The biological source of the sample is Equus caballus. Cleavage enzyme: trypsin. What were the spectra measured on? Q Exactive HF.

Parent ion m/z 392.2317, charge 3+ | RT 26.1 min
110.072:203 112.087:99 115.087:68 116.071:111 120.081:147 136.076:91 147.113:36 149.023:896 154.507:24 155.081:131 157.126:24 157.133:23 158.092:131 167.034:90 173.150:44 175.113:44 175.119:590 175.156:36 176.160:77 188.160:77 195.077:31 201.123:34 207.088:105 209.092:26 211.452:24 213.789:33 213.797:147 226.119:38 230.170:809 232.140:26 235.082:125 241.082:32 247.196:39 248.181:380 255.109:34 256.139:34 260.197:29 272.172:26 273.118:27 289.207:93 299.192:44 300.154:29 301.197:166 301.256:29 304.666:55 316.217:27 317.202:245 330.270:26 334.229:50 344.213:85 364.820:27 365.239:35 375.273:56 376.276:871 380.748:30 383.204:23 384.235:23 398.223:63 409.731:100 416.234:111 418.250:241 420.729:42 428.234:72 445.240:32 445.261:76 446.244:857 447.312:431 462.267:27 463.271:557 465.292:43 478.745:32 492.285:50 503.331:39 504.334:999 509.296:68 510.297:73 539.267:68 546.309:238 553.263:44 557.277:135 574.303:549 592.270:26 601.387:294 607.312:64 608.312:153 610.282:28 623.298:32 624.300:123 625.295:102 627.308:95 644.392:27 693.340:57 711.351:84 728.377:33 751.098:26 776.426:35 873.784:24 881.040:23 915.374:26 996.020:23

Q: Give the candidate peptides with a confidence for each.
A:
1. (tmt)-SEQPGAK(tmt) (firm)

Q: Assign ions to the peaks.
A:
int(PG): 155.081
int(QP): 226.119
intact tag: 230.170
a1: 289.207
y4(2+): 301.197
b1: 317.202
y1: 376.276
a2: 418.250
b2-H2O: 428.234
b2: 446.244
y2: 447.312
y3: 504.334
a3: 546.309
b3-NH3: 557.277
b3: 574.303
y4: 601.387
b5-NH3: 711.351
b5: 728.377

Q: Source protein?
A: Heat shock protein beta-1 (HSPB1, A0A3Q2GTN6), residues 183 to 189.